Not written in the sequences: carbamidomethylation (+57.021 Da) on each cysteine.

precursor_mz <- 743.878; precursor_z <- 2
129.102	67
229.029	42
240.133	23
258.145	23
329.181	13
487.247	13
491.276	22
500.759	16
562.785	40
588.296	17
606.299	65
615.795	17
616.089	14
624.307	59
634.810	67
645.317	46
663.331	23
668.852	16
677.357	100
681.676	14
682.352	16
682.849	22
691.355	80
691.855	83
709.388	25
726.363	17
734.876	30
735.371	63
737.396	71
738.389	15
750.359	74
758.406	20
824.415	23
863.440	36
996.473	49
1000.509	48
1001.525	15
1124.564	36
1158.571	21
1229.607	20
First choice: KEASAHISGDKSGLS
Reliability: 0.99
Other candidates: none
Modified residues: none; Chemical formula: C61H103N19O24; Bonds covered: 11 of 14; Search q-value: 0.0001; Protein: Microtubule-associated protein 2 (MAP2, P11137); Position in protein: 933-947; Protein's organism: Homo sapiens; Order taken from the database: K1-E2, S4-A5, S12-G13
Annotated peaks:
m/z 240.133: b2-H2O
m/z 258.145: b2
m/z 329.181: b3
m/z 487.247: b5
m/z 491.276: y5
m/z 500.759: y10++
m/z 562.785: b11++
m/z 588.296: y6-H2O
m/z 606.299: y6
m/z 624.307: b6
m/z 634.810: b13++
m/z 645.317: y7-H2O
m/z 663.331: y7
m/z 682.352: b14-H2O++
m/z 682.849: b14-NH3++
m/z 691.355: b14++
m/z 691.855: b14++ M+1
m/z 734.876: precursor-H2O++
m/z 735.371: precursor-NH3++
m/z 737.396: b7
m/z 750.359: y8
m/z 824.415: b8
m/z 863.440: y9
m/z 996.473: b10
m/z 1000.509: y10
m/z 1124.564: b11
m/z 1158.571: y12
m/z 1229.607: y13

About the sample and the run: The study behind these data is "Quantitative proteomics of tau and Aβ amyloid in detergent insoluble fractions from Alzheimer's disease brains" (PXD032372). Sample from Homo sapiens. The proteins underwent Lys-N digestion. The instrument was Orbitrap Eclipse, and the fragmentation method was HCD.